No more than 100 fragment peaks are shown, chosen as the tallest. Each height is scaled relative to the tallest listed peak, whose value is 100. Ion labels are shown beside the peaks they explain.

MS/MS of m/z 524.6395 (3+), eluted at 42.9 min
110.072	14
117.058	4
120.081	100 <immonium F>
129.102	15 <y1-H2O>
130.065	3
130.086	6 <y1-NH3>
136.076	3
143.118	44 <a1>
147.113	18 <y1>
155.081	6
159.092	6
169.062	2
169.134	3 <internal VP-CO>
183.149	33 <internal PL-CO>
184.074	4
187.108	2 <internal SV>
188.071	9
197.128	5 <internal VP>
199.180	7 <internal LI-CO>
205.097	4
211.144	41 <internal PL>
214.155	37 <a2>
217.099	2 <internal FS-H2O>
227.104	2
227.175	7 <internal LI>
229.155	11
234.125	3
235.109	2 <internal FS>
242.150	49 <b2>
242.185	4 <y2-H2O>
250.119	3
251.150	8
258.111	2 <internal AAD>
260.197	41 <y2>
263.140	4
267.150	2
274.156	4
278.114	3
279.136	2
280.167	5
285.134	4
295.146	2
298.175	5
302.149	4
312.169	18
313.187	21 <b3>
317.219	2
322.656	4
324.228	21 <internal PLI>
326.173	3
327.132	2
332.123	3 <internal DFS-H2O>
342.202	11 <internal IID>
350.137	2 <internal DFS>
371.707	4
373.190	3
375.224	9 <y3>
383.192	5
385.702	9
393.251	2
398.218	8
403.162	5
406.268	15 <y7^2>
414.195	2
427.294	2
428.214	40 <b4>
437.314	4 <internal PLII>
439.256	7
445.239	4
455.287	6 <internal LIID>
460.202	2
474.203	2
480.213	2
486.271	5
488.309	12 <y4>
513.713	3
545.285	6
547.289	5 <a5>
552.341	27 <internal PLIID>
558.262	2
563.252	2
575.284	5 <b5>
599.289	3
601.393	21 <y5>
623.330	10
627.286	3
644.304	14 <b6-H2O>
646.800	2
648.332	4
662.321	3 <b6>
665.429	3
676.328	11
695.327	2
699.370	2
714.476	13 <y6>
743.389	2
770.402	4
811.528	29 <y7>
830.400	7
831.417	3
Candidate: [Carbamidomethyl]-LAADFSVPLIIDIK
Posterior probability: 0.75
Alternative assignments: none found
Precursor neutral mass: 1570.897 Da

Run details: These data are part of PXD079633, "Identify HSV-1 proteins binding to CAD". Sample species: Homo sapiens. Sample conditions: strain: HEK293T; material: cell lysate; genotype: overexpression of Flag-tagged CAD; treatment: HSV-1 infection. The digest was prepared with trypsin. Note that the data were acquired on Q Exactive with HCD fragmentation.